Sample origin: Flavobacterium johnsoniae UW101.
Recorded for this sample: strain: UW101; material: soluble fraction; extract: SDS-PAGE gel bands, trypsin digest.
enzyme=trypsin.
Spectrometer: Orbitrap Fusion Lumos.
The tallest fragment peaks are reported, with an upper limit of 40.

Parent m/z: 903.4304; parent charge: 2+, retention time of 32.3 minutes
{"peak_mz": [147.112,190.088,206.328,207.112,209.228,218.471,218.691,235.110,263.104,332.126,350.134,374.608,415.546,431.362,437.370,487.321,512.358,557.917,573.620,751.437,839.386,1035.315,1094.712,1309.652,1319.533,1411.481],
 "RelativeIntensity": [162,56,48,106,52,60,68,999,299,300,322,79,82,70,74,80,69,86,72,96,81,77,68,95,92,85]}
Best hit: M[Dioxidation]VSFDADEKTYNLIK (40%)
Annotation:
y1 147.112
y4 487.321
y6 751.437
y11 1309.652
b2 263.104
b3 350.134
b11 1319.533
b3-H2O 332.126
a2 235.110